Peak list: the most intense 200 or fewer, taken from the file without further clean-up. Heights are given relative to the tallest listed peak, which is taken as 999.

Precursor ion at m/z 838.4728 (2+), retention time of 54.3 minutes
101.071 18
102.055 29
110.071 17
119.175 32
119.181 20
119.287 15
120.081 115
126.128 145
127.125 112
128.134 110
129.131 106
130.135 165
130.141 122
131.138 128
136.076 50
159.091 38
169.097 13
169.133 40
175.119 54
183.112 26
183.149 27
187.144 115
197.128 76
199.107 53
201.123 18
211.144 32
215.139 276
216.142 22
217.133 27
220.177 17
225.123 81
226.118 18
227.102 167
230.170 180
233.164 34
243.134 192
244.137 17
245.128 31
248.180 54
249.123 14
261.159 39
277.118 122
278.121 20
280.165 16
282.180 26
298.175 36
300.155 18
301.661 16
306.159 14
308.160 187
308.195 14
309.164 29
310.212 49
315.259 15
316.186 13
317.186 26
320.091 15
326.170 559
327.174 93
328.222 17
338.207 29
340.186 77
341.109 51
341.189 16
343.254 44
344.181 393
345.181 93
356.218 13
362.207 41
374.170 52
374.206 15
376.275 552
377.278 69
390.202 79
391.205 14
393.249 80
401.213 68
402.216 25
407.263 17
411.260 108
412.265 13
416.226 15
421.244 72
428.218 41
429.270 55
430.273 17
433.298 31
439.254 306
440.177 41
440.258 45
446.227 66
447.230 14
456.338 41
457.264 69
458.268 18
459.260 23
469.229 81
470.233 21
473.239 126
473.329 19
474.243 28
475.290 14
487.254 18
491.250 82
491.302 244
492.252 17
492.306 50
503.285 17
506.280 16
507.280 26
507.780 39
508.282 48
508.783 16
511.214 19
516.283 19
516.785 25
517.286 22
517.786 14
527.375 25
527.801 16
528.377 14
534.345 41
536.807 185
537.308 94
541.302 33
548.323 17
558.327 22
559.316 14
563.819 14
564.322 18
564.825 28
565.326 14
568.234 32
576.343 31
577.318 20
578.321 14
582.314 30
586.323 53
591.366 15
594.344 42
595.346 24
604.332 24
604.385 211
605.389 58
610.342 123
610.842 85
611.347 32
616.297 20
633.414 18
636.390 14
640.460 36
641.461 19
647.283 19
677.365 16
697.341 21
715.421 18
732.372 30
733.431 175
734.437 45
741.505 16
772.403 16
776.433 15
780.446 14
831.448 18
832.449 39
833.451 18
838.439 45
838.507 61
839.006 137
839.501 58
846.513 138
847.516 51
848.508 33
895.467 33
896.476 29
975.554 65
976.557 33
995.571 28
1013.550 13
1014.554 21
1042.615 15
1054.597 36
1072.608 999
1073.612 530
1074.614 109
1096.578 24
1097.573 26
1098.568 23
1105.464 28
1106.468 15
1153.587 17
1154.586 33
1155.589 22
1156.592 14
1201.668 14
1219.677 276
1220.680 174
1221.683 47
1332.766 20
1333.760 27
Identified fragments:
102.06	a1+
120.08	imm. F
126.13	reporter
127.13	reporter
128.13	reporter
129.13	reporter
130.14	reporter
130.14	reporter
131.14	reporter
199.11	int(PE-CO)
215.14	a2+
216.14	a2+ 13C
217.13	int(FP-CO)
225.12	b2-H2O+
227.10	int(PE)
230.17	whole tag
233.16	int(IF-CO)
243.13	b2+
244.14	b2+ 13C
245.13	int(FP)
261.16	int(IF)
310.21	int(LTI-H2O)
316.19	a3+
326.17	b3-H2O+
327.17	b3-H2O+ 13C
328.22	int(LTI)
338.21	int(LEI-H2O)
340.19	int(PEL)
341.19	int(PEL) 13C
344.18	b3+
345.18	b3+ 13C
356.22	int(LEI)
362.21	int(TIF)
374.17	int(FPE)
376.28	y1+
377.28	y1+ 13C
429.27	a4+
430.27	a4+ 13C
439.25	b4-H2O+
440.26	b4-H2O+ 13C
457.26	b4+
458.27	b4+ 13C
459.26	int(TIFP)
469.23	int(PELE)
470.23	int(PELE) 13C
475.29	int(LTIF)
487.25	int(IFPE)
491.30	y2+
492.31	y2+ 13C
527.80	y7-H2O++
536.81	y7++
537.31	y7++ 13C
576.34	a5+
582.31	int(PELEI)
586.32	b5-H2O+
604.33	b5+
604.39	y3+
605.39	y3+ 13C
610.34	y8++
610.84	y8++ 13C
611.35	y8++ 13C2
697.34	int(PELEID)
715.42	y4-H2O+
733.43	y4+
734.44	y4+ 13C
846.51	y5+
847.52	y5+ 13C
975.55	y6+
976.56	y6+ 13C
1054.60	y7-H2O+
1072.61	y7+
1073.61	y7+ 13C
1074.61	y7+ 13C2
1201.67	y8-H2O+
1219.68	y8+
1220.68	y8+ 13C
1221.68	y8+ 13C2
1332.77	y9+
1333.76	y9+ 13C
Candidate peptides:
1) ELTIFPELEIDK(tmt): 0.99
Modifications: a TMT 6/10/11-plex tag on K12 | Chemical formula: C75[13C]4H127N14[15N]O24 | Matched intensity: 69% | Source protein: Large ribosomal subunit protein uL5 (rplE, A0A6P1ZE47) | Position in protein: 134-145 | Species: Oceanidesulfovibrio marinus | Precursor neutral mass: 1674.931 Da | Stretches of unproven order: E1-L2

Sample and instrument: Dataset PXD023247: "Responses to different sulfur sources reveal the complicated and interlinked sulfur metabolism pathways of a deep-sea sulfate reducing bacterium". Sampled organism(s): Oceanidesulfovibrio marinus. Proteins were proteolysed with trypsin. Peptides were fragmented with HCD and the spectra were recorded on Q Exactive Plus.